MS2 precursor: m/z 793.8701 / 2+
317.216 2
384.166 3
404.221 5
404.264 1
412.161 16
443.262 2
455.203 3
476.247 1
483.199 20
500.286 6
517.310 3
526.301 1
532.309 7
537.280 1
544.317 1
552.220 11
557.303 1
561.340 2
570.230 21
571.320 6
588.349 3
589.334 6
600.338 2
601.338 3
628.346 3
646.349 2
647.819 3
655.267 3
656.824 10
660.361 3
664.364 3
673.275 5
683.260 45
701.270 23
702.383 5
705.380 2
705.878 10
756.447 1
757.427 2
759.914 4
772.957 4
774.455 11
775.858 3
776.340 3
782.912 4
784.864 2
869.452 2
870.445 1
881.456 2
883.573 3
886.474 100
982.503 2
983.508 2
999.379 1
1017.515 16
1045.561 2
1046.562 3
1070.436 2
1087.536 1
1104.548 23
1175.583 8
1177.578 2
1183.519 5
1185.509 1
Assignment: (pyro)-QYHASMPSNAISAAR
Est. probability: 0.99
Close rivals: none
Elemental formula: C67H103N21O22S | Monoisotopic mass: 1585.7307 Da | Share of listed intensity explained: 76% | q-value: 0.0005 | Residues whose order the peaks leave open: Q1-Y2, P7-S8, S12-R15
Annotated peaks:
- y4, 404.221
- y5, 517.310
- y6, 588.349
- y7, 702.383
- y9, 886.474
- y10, 1017.515
- y11, 1104.548
- y12, 1175.583
- y13(2+), 656.824
- b3, 412.161
- b4, 483.199
- b5, 570.230
- b6, 701.270
- b10, 1070.436
- b11, 1183.519
- y5-NH3, 500.286
- y6-NH3, 571.320
- y9-NH3, 869.452
- y13-H2O(2+), 647.819
- b5-H2O, 552.220
- b6-H2O, 683.260
- a3, 384.166
- a4, 455.203
- a6, 673.275
- prec-H2O(2+), 784.864

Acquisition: Digestion enzyme: trypsin. Fragment spectra were generated by CID and measured on LTQ Orbitrap Velos.